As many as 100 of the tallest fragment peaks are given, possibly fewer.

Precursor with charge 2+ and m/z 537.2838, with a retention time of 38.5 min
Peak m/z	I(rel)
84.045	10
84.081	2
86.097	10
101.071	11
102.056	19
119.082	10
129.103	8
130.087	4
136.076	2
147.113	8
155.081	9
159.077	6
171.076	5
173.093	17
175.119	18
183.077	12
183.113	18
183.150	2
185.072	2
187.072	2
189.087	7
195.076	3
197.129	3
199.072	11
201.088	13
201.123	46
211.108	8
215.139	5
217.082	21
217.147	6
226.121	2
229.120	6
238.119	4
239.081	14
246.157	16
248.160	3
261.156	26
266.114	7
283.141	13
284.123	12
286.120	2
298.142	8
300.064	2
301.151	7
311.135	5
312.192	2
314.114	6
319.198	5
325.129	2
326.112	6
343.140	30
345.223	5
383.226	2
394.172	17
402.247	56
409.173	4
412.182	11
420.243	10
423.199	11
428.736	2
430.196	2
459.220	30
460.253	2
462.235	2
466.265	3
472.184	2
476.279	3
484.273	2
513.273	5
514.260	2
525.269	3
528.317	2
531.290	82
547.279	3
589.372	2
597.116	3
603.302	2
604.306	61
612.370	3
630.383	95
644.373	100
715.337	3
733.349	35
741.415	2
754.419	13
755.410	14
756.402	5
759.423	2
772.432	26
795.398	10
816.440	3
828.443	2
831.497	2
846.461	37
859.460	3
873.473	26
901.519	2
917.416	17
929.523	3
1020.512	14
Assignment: EATQLEGVAR
Chance of being right: 0.99
Modified residues: none | Elemental formula: C44H76N14O17 | Monoisotopic mass: 1072.5513 Da | Cleavages seen: 8 of 9 | Source protein: Msx2-interacting protein (SPEN, Q96T58) | Species: Homo sapiens | Measured neutral mass: 1072.553 Da | Order not fixed by the main ion series: E1-A2
Matched peaks:
m/z 84.045: E-H2O immonium
m/z 86.097: L/I immonium
m/z 101.071: Q immonium
m/z 102.056: a1
m/z 173.093: a2
m/z 175.119: y1
m/z 183.077: b2-H2O
m/z 201.088: b2
m/z 246.157: y2
m/z 283.141: internal ATQ-H2O
m/z 284.123: b3-H2O
m/z 301.151: internal ATQ
m/z 345.223: y3
m/z 402.247: y4
m/z 412.182: b4-H2O
m/z 428.736: y8-NH3^2
m/z 430.196: b4
m/z 513.273: y5-H2O
m/z 514.260: y5-NH3
m/z 525.269: b5-H2O
m/z 531.290: y5
m/z 644.373: y6
m/z 754.419: y7-H2O
m/z 755.410: y7-NH3
m/z 772.432: y7
m/z 873.473: y8

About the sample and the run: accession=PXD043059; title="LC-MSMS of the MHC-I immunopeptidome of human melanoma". Sample origin: Homo sapiens. The sample: extract: MHC class I immunoprecipitated peptides. Enzyme: none (no digestion step). Spectrometer: orbitrap.